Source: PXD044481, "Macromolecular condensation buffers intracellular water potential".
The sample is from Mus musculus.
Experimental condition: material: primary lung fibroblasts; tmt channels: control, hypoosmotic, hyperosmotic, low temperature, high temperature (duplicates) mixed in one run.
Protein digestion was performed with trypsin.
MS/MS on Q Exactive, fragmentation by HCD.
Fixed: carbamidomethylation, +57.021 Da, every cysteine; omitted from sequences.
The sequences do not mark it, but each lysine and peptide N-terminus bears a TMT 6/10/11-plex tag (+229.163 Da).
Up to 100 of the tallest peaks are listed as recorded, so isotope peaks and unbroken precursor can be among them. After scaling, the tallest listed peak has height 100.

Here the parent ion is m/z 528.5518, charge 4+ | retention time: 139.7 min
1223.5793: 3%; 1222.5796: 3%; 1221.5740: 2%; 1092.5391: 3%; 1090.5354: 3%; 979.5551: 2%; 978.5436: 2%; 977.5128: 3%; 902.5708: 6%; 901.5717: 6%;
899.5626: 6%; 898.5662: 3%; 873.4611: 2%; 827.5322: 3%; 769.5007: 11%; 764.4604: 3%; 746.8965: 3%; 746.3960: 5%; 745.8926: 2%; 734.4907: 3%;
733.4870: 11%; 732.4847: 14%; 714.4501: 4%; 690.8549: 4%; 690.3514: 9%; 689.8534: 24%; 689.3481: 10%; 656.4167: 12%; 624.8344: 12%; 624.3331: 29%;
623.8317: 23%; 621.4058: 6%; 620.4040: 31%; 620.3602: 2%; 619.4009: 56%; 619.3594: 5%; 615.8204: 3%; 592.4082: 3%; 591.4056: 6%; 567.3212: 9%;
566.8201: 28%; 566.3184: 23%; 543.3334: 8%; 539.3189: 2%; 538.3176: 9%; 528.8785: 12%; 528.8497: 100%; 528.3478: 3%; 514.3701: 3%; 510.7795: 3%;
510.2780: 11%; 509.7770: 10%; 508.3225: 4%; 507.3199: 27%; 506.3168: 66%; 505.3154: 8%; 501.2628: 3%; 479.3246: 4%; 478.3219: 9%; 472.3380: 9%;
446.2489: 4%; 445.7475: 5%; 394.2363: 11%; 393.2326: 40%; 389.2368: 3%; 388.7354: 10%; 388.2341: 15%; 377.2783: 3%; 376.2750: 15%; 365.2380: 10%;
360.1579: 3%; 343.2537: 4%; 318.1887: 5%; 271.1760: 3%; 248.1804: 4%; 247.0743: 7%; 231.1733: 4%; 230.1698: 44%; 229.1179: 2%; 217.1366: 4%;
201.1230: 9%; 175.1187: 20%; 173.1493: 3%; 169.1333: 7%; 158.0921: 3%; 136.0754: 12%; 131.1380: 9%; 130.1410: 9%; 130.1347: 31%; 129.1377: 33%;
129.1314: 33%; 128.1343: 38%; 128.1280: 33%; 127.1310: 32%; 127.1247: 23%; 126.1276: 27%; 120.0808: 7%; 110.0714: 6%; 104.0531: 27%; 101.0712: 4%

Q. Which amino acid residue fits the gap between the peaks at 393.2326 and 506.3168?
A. The spacing of 113.0842 matches leucine or isoleucine (L/I), whose residue mass is 113.0841.

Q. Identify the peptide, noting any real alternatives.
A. YIILM[Oxidation]TLQDRNEK
Chance of being right: 0.99
Also possible: none close

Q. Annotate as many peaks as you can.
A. 376.2750 is y1, 505.3154 is y2, 619.3594 is y3, 388.2341 is y4²⁺, 445.7475 is y5²⁺, 509.7770 is y6²⁺, 566.3184 is y7²⁺, 393.2326 is b1, 506.3168 is b2, 619.4009 is b3, 732.4847 is b4, 873.4611 is y5-NH3, 501.2628 is y6-NH3²⁺, 365.2380 is a1, 478.3219 is a2, 591.4056 is a3, 101.0712 is immonium Q, 104.0531 is immonium M, 136.0754 is immonium Y, 230.1698 is whole tag, 126.1276 is reporter, 127.1247 is reporter, 127.1310 is reporter, 128.1280 is reporter, 128.1343 is reporter, 129.1314 is reporter, 129.1377 is reporter, 130.1347 is reporter, 130.1410 is reporter, 131.1380 is reporter, 231.1733 is whole tag isotope, 377.2783 is y1 isotope, 388.7354 is y4²⁺ isotope, 389.2368 is y4²⁺ 2nd isotope, 394.2363 is b1 isotope, 446.2489 is y5²⁺ isotope, 479.3246 is a2 isotope, 507.3199 is b2 isotope, 508.3225 is b2 2nd isotope, 510.2780 is y6²⁺ isotope, 510.7795 is y6²⁺ 2nd isotope, 566.8201 is y7²⁺ isotope, 567.3212 is y7²⁺ 2nd isotope, 592.4082 is a3 isotope, 620.3602 is y3 isotope, 620.4040 is b3 isotope, 621.4058 is b3 2nd isotope, 733.4870 is b4 isotope, 734.4907 is b4 2nd isotope

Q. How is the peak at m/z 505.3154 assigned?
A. You are looking at y2 at m/z 505.3154, which corresponds to the last 2 residues (EK), charge 1+.

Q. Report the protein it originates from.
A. NADP-dependent malic enzyme, mitochondrial (Me3, Q8BMF3), residues 107 to 119.

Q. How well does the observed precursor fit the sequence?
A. That is an error of -3.8 ppm, since the calculated m/z is 528.5538.

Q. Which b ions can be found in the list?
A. b1, b2, b3 and b4.